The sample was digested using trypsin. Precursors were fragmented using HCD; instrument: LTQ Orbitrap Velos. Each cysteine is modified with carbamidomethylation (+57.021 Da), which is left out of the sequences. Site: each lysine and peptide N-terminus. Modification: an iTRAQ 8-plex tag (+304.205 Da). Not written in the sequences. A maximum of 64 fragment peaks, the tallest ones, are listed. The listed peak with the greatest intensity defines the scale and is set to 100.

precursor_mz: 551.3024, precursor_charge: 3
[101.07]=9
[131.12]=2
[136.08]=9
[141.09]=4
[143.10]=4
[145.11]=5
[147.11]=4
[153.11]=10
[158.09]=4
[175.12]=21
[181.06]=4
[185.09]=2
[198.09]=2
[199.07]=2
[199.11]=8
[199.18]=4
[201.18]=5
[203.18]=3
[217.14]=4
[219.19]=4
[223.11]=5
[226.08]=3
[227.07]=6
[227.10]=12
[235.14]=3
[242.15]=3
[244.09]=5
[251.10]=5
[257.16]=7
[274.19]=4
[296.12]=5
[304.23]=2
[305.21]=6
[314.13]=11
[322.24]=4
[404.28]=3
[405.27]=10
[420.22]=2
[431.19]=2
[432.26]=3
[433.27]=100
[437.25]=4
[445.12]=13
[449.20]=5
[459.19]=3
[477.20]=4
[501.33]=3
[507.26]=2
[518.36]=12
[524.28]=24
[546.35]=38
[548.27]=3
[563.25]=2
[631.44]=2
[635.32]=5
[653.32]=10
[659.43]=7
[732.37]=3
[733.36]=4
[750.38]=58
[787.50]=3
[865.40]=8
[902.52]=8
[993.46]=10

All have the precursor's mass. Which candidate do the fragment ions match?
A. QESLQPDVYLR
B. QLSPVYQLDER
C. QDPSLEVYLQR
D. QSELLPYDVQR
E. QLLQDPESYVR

Answer: E

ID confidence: near certain, 99%
Fragment ions:
* 175.12 = y1+
* 274.19 = y2+
* 437.25 = y3+
* 524.28 = y4+
* 653.32 = y5+
* 750.38 = y6+
* 865.40 = y7+
* 993.46 = y8+
* 433.27 = b1+
* 546.35 = b2+
* 659.43 = b3+
* 787.50 = b4+
* 902.52 = b5+
* 158.09 = y1-NH3+
* 257.16 = y2-NH3+
* 420.22 = y3-NH3+
* 507.26 = y4-NH3+
* 635.32 = y5-H2O+
* 732.37 = y6-H2O+
* 733.36 = y6-NH3+
* 405.27 = a1+
* 518.36 = a2+
* 631.44 = a3+
* 199.11 = internal PE-CO
* 223.11 = internal SY-CO
* 227.10 = internal PE
* 242.15 = internal LQ
* 244.09 = internal QD
* 251.10 = internal SY
* 296.12 = internal PES-H2O
* 314.13 = internal PES
* 477.20 = internal PESY
* 101.07 = immonium Q
* 136.08 = immonium Y
* 305.21 = whole tag